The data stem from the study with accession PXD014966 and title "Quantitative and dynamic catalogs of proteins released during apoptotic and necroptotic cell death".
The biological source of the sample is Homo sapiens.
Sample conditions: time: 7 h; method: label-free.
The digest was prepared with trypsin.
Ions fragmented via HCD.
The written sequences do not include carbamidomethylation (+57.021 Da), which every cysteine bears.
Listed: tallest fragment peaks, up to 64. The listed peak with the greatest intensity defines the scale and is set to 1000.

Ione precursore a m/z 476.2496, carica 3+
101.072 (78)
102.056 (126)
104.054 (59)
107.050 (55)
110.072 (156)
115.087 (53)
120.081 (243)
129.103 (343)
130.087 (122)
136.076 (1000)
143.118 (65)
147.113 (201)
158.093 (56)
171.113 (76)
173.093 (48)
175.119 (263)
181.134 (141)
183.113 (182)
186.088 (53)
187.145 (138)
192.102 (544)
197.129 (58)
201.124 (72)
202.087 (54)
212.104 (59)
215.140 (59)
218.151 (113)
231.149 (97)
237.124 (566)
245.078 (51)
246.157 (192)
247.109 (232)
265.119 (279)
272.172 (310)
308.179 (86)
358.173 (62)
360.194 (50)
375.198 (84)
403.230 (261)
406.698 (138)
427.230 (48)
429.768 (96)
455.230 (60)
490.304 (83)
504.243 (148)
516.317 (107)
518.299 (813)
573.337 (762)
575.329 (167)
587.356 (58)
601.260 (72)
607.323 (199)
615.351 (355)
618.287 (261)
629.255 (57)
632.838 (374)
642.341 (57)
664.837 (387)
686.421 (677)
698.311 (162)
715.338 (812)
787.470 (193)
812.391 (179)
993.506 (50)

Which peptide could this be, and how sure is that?
KIEFPPPNEEAR
Chance of being right: 0.99

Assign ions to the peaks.
  102.06 imm. E
  120.08 imm. F
  158.09 y1-NH3
  175.12 y1
  246.16 y2
  308.18 b5++
  358.17 y6++
  375.20 y3
  406.70 y7++
  455.23 y8++
  490.30 a4
  504.24 y4
  518.30 b4
  587.36 a5
  601.26 y5-NH3
  615.35 b5
  618.29 y5
  698.31 y6-NH3
  715.34 y6
  812.39 y7
Likely co-fragmented peptide: YTIGLGQAK (2+), giving y1 147.11, y2 218.15, b2 265.12, y4 403.23, y5 516.32, y6 573.34, y7 686.42, y8 787.47